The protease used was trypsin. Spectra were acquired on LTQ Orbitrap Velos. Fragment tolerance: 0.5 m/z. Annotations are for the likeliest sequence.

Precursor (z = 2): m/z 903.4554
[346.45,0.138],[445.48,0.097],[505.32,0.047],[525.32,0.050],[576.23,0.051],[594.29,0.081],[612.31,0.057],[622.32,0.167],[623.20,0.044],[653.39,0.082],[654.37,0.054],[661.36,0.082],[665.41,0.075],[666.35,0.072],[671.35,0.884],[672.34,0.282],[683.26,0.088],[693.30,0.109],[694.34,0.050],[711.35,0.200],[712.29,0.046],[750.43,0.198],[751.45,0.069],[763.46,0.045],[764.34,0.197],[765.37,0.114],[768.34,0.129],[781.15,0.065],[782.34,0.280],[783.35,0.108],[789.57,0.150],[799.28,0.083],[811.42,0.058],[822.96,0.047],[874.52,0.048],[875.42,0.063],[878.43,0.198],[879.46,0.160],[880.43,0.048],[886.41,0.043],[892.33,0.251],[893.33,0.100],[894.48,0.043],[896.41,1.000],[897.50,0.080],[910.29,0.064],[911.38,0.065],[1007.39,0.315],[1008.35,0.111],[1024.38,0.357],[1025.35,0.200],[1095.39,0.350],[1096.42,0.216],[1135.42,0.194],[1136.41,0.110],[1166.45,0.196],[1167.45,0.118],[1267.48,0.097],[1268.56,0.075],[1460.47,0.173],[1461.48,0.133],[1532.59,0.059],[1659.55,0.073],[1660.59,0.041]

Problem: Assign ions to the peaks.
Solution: 612.31: a5; 622.32: b5-H2O; 623.20: b5-H2O M+1; 653.39: y6-H2O; 671.35: y6; 672.34: y6 M+1; 683.26: a6; 693.30: b6-H2O; 694.34: b6-H2O M+1; 711.35: b6; 712.29: b6 M+1; 764.34: b7-H2O; 765.37: b7-H2O M+1; 782.34: b7; 783.35: b7 M+1; 789.57: y14^2+; 799.28: y7; 878.43: y8-H2O; 892.33: b8-H2O; 896.41: y8; 897.50: y8 M+1; 910.29: b8; 1007.39: b9; 1008.35: b9 M+1; 1024.38: y9; 1025.35: y9 M+1; 1095.39: y10; 1096.42: y10 M+1; 1135.42: b10; 1136.41: b10 M+1; 1166.45: y11; 1167.45: y11 M+1; 1267.48: y12; 1268.56: y12 M+1; 1460.47: b13; 1461.48: b13 M+1; 1659.55: b15; 1660.59: b15 M+1

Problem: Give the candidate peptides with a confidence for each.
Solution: VEYFTAAQPQPEVAQK
Reliability: secure

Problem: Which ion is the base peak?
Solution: The identity of the m/z 896.41 peak is y8: the last 8 residues (PQPEVAQK), charge 1+.

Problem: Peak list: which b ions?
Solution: b6, b7, b8, b9, b10, b13 and b15.

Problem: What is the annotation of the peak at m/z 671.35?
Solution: Ion y6 is the peak at m/z 671.35: the last 6 residues (PEVAQK), charge 1+.

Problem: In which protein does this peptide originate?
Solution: Cuticular protein (BEMITA_LOCUS913, A0A9P0A009), residues 99 to 114.